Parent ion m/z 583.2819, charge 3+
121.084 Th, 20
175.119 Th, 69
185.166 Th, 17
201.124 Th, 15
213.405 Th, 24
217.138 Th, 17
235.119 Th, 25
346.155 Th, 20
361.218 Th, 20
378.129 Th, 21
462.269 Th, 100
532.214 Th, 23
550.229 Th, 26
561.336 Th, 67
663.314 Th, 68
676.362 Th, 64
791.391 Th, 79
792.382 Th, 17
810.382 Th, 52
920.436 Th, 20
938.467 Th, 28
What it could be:
* HPEADIFFDDVTVSR 70%
* HPEADLFFDDVTVSR 30%
Leucine and isoleucine cannot be told apart here.
Assignments (first sequence):
y4 462.269
y7 791.391
y1 175.119
b6 663.314
y5 561.336
y6 676.362
b7 810.382
y8 938.467
b5 550.229
b2 235.119
b5-H2O 532.214
int. FDD 378.129
y3 361.218
y8-H2O 920.436
b3-H2O 346.155
b7-H2O 792.382
int. VT 201.124

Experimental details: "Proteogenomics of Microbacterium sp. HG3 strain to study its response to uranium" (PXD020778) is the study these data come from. Organism of origin: Microbacterium sp. Proteins were subjected to digestion with trypsin. The data come from Q Exactive HF.